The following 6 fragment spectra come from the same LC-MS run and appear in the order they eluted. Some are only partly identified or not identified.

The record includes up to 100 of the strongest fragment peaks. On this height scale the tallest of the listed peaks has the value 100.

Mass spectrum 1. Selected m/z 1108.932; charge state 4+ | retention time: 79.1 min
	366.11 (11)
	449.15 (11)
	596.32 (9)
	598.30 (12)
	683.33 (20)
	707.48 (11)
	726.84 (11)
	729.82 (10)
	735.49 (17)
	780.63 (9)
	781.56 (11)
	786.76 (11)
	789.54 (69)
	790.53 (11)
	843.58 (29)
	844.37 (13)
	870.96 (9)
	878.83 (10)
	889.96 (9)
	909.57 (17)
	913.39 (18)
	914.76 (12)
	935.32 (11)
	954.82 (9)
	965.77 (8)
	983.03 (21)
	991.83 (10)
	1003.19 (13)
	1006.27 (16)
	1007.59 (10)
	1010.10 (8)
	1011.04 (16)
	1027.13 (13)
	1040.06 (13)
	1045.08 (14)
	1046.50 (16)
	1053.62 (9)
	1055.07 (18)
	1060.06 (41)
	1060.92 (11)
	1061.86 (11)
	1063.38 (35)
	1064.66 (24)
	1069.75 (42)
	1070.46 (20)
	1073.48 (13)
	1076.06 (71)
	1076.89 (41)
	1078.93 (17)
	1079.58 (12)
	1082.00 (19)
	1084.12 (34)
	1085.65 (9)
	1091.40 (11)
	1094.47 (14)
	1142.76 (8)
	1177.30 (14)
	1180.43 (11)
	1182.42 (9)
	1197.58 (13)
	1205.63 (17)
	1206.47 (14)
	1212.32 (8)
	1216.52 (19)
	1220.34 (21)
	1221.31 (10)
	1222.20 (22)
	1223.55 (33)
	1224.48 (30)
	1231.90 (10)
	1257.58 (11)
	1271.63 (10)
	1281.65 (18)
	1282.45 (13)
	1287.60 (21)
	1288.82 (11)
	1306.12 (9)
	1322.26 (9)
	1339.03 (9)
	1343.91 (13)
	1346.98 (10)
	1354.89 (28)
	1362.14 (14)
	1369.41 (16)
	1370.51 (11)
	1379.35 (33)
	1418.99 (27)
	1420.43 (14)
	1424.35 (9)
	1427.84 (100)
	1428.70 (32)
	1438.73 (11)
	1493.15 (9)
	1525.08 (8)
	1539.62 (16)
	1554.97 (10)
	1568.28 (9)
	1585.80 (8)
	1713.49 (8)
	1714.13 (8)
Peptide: EGS[Phospho]SEEESREVTGQQDAQEYEN[Deamidated]YQPGSLC[Carbamidomethyl]GYC[Carbamidomethyl]SFC[Carbamidomethyl]NR at M+1, 25%; alternatively EGS[Phospho]SEEESREVTGQQ[Deamidated]DAQEYENYQPGSLC[Carbamidomethyl]GYC[Carbamidomethyl]SFC[Carbamidomethyl]NR at M+1, 10%; alternatively EGSS[Phospho]EEESREVTGQQDAQEYENYQPGSLC[Carbamidomethyl]GYC[Carbamidomethyl]SFC[Carbamidomethyl]NR at M+2, 10%; alternatively EGS[Phospho]SEEESREVTGQ[Deamidated]QDAQEYENYQPGSLC[Carbamidomethyl]GYC[Carbamidomethyl]SFC[Carbamidomethyl]NR at M+1, 10%; alternatively none of these, 45%
Labelled peaks, assuming the first:
1427.84,b25-H3PO4 2+
789.54,y13 2+
1063.38,y8
1084.12,precursor-H3PO4 4+
1223.55,y9
1379.35,b24-H3PO4 2+
1224.48,y9 isotope
843.58,y6
683.33,y5
1078.93,b19 2+
449.15,y3
1424.35,y23 2+
596.32,y4
1182.42,b10-H2O
1585.80,b14

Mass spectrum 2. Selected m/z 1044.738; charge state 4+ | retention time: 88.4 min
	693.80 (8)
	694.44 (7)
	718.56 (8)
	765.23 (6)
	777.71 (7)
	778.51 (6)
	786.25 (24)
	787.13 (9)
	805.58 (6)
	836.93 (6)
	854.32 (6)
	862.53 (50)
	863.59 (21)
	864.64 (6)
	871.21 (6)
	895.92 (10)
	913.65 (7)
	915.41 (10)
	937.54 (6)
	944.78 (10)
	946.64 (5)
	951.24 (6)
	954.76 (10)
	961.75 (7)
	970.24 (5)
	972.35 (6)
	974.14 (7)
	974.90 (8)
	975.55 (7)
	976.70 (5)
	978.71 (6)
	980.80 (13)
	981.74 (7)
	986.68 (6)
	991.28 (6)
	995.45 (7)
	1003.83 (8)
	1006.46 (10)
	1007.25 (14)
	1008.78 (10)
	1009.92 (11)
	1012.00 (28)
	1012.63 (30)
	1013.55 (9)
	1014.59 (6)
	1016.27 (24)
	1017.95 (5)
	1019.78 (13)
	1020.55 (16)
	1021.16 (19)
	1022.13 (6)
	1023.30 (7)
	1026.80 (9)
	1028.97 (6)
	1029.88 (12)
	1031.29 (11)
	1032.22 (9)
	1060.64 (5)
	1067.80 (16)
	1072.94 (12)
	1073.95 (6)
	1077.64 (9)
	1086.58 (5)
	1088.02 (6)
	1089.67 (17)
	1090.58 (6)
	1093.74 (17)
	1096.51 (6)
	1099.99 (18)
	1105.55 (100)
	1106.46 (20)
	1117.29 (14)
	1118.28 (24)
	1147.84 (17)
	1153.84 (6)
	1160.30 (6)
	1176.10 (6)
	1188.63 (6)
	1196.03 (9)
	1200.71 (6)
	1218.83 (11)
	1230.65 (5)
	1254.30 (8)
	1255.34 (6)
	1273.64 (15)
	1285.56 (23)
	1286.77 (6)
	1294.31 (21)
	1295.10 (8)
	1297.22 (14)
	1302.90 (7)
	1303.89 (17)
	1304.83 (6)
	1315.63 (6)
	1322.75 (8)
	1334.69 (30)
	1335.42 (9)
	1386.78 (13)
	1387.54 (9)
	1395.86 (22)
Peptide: FQHPNTDMLQEKPSSPS[Phospho]PMPSSTPSPSLNLGSTEEAIR at M+1, 20%; alternatively FQHPNTDMLQEKPSS[Phospho]PSPMPSSTPSPSLNLGSTEEAIR at M+1, 15%; alternatively FQHPNTDMLQEKPSSPSPMPSST[Phospho]PSPSLNLGSTEEAIR at M+1, 10%; alternatively FQHPNTDMLQEKPSSPSPMPS[Phospho]STPSPSLNLGSTEEAIR at M+1, 10%; alternatively none of these, 45%
Same sequence; the site is what is uncertain.
Labelled peaks, assuming the first:
1105.55,b30 3+
862.53,y8
863.59,y8 isotope
1089.67,y10
1386.78,y13
1254.30,b23-H3PO4 2+
975.55,y9
1090.58,y10 isotope
976.70,y9 isotope

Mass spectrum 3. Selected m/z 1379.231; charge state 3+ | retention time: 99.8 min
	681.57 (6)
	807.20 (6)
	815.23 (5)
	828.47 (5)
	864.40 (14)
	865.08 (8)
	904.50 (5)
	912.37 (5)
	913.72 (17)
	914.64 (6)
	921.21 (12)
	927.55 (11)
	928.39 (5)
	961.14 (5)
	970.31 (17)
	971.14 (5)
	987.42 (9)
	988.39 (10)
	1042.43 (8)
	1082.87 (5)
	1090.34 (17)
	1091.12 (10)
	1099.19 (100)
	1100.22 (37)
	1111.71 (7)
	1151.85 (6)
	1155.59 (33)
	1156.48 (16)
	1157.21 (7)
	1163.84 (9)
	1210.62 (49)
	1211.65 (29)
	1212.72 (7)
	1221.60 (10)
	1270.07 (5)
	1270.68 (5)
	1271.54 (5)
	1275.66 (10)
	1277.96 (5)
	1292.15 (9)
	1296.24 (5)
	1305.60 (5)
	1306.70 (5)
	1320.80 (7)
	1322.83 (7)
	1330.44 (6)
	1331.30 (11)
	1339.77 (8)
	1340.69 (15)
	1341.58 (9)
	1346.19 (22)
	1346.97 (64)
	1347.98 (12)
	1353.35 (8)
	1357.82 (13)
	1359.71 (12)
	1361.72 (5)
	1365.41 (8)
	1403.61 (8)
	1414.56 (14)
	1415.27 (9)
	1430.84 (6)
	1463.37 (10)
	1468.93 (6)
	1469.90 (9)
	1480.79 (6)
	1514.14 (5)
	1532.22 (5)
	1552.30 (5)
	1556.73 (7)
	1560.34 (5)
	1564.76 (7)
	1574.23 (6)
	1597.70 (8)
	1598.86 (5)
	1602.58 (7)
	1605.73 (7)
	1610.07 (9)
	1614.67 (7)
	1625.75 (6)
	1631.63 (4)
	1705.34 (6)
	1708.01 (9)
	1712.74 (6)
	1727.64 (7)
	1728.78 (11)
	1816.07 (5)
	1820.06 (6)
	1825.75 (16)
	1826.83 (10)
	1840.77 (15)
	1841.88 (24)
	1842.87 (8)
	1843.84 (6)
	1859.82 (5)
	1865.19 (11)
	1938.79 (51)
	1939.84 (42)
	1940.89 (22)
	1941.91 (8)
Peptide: YTHGRAS[Phospho]EEYEC[Carbamidomethyl]YVIPEEEDEEEPADVFC[Carbamidomethyl]ITC[Carbamidomethyl]K at M+1, 50%; alternatively YT[Phospho]HGRASEEYEC[Carbamidomethyl]YVIPEEEDEEEPADVFC[Carbamidomethyl]ITC[Carbamidomethyl]K at M+1, 30%; alternatively Y[Phospho]THGRASEEYEC[Carbamidomethyl]YVIPEEEDEEEPADVFC[Carbamidomethyl]ITC[Carbamidomethyl]K at M+1, 10%; alternatively YTHGRASEEY[Phospho]EC[Carbamidomethyl]YVIPEEEDEEEPADVFC[Carbamidomethyl]ITC[Carbamidomethyl]K at M+1, 10%
Same sequence; the site is what is uncertain.
Labelled peaks, assuming the first:
1099.19,y18 2+
1938.79,b15
1210.62,y10
1939.84,b15 isotope
1155.59,y19 2+
1211.65,y10 isotope
1841.88,y15
1346.19,precursor-H3PO4 3+
913.72,b14 2+
1825.75,b14
1840.77,b15-H3PO4
1357.82,y22-H2O 2+
927.55,y7
1826.83,b14 isotope
1463.37,b23 2+
1339.77,y11
1403.61,b11
1842.87,y15 isotope
1042.43,y8
1597.70,y13
1712.74,y14
828.47,y6
1305.60,b11-H3PO4
1306.70,b11-H3PO4 isotope
928.39,y7 isotope
1598.86,y13 isotope

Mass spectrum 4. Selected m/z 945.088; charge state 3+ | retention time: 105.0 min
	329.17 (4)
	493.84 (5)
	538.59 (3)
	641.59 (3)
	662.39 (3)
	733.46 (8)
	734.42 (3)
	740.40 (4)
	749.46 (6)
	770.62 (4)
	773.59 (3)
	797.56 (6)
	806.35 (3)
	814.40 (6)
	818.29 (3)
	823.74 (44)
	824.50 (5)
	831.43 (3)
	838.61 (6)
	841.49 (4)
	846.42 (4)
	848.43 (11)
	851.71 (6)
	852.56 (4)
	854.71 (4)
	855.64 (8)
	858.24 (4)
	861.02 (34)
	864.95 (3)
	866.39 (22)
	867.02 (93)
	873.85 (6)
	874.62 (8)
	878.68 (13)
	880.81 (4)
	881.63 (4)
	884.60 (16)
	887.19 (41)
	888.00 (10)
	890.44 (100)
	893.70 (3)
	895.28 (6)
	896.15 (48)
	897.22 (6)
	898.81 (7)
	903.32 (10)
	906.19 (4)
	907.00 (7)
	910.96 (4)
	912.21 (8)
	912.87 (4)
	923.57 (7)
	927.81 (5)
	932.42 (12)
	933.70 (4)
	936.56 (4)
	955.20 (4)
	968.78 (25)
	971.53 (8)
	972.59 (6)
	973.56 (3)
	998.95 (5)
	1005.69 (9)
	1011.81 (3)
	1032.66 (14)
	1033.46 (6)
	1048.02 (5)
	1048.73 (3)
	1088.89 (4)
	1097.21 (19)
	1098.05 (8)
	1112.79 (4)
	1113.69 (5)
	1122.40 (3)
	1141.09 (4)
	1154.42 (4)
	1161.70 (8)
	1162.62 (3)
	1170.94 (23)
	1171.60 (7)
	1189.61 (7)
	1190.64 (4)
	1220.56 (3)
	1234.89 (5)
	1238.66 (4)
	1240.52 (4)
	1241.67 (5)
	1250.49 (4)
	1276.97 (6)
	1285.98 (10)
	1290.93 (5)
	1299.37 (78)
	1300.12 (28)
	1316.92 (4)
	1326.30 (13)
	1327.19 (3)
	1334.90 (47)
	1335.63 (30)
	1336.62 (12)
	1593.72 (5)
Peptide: IEGGSS[Phospho]NVFSMFEQTQIQEFKEAF, 55%; alternatively IEGGS[Phospho]SNVFSMFEQTQIQEFKEAF, 45%
Same sequence; the site is what is uncertain.
Labelled peaks, assuming the first:
1299.37,b22 2+
1334.90,b23 2+
968.78,b17 2+
1170.94,b20 2+
1097.21,b19 2+
1032.66,b18 2+
932.42,y15 2+
903.32,b16-H2O 2+ or b16-NH3 2+
1285.98,b23-H3PO4 2+
1005.69,y16 2+
1161.70,b20-H2O 2+
912.21,b16 2+
733.46,b13 2+
971.53,b9
749.46,y12 2+
972.59,b9 isotope
1593.72,b14
1048.02,b19-H3PO4 2+
1240.52,y10
806.35,b8-H2O

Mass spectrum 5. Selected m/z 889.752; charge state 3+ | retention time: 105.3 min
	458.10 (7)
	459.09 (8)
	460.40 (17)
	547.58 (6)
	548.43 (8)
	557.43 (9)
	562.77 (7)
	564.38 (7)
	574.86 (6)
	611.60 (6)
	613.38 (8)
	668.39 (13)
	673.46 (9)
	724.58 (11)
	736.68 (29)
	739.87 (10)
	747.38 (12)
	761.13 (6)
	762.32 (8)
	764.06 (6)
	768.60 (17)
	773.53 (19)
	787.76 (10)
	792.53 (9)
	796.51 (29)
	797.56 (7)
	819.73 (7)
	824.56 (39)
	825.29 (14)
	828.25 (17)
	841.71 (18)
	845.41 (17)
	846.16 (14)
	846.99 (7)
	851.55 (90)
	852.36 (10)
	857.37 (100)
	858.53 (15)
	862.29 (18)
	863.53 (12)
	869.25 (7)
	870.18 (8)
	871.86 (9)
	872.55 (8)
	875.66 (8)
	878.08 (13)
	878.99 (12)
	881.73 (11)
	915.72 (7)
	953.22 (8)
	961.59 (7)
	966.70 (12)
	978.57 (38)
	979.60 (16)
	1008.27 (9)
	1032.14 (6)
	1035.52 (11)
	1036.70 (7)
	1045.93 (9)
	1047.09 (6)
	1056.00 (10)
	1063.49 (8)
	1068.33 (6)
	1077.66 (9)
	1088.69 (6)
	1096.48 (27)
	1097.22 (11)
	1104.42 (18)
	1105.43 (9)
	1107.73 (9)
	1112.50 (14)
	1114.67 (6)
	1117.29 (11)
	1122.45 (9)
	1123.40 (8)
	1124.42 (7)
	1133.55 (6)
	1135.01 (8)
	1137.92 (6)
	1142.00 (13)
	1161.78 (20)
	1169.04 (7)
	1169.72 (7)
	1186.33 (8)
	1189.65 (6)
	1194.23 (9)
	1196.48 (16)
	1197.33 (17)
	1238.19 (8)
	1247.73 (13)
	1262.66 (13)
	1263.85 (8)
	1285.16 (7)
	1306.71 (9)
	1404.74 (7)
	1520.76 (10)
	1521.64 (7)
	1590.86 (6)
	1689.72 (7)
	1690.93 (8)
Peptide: S[Phospho]YGAGELLDFSLADAVNQEFLATR, 90%
Matched intensity: 33%; Peptide ends: one end was not made by the enzyme; Residues whose order the peaks leave open: S1-A4, G5-D9, L12-A13, N17-Q18, E19-F20, L21-A22, T23-R24
Labelled peaks:
857.37,precursor-H3PO4 3+
978.57,y8
736.68,y6
773.53,b8-H3PO4
841.71,y15 2+
845.41,b16 2+
460.40,y4
1196.48,b22 2+
979.60,y8 isotope
1112.50,b21-H3PO4 2+
966.70,b18 2+
724.58,y13 2+
1035.52,b10-H3PO4
1306.71,b13-H3PO4
1122.45,b11-H3PO4
1077.66,y9
459.09,b4
1123.40,b11-H3PO4 isotope
1238.19,b23-H2O 2+
1404.74,b13
961.59,y8-NH3
1689.72,b16
1036.70,b10-H3PO4 isotope
1590.86,b15
574.86,y10 2+
1133.55,b10

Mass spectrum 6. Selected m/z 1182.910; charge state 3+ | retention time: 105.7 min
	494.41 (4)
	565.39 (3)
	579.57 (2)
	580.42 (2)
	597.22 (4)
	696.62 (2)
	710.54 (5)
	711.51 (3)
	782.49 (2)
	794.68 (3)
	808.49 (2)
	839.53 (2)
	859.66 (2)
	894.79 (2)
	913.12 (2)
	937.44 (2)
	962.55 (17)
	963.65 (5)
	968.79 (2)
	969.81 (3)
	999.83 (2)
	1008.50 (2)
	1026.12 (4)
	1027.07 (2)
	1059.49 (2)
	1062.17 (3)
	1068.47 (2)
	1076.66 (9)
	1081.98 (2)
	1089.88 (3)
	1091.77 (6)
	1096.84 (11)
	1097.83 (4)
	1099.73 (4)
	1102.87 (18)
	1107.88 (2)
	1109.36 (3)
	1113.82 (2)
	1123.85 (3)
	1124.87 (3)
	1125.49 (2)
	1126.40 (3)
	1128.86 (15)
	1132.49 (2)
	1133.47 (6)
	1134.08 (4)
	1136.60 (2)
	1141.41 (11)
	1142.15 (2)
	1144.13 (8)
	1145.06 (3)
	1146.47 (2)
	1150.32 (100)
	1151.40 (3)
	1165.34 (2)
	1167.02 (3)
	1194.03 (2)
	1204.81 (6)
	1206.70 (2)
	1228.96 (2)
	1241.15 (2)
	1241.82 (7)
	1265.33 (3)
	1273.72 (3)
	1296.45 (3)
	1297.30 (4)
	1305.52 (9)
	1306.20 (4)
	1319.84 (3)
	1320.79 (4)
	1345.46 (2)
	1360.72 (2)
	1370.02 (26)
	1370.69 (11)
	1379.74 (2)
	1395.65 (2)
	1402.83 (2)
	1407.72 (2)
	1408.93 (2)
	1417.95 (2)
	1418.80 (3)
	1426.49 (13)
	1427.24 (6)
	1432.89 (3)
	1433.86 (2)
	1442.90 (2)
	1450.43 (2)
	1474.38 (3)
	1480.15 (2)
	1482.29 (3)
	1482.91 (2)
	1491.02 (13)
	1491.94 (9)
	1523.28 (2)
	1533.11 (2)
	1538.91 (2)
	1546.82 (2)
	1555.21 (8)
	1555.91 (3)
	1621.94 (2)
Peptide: AAS[Phospho]QQEIEQSIETLNM[Oxidation]LMLDLEPASAAAPLHK at M+1, 65%; alternatively AAS[Phospho]QQEIEQSIETLNMLM[Oxidation]LDLEPASAAAPLHK at M+1, 15%; alternatively AAS[Phospho]QQEIEQ[Deamidated]SIETLNM[Oxidation]LMLDLEPASAAAPLHK, 10%; alternatively AAS[Phospho]QQEIEQSIETLN[Deamidated]M[Oxidation]LMLDLEPASAAAPLHK, 5%
Labelled peaks, assuming the first:
1150.32,precursor-H3PO4 3+
1370.02,y25 2+
1102.87,y30-H3PO4 3+
962.55,y10
1426.49,y26 2+
1491.02,y27 2+
1141.41,y21 2+
1076.66,y20 2+
1305.52,y24 2+
1555.21,y28 2+
1091.77,y11
1204.81,y12
963.65,y10 isotope
710.54,b7-H3PO4
494.41,y4
1026.12,y19 2+
597.22,b6-H3PO4
969.81,y18 2+
1319.84,y13
1432.89,y14
565.39,y5
794.68,y8
711.51,b7-H3PO4 isotope
1241.15,y23 2+
1433.86,y14 isotope

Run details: Origin (species): Mus musculus. Experimental condition: material: heart; extract: phosphopeptide enrichment (Fe-IMAC); method: LTQ Orbitrap Velos, CID ion trap MS/MS. For digestion, trypsin was used. These are CID spectra. Fragment tolerance: 0.5 m/z.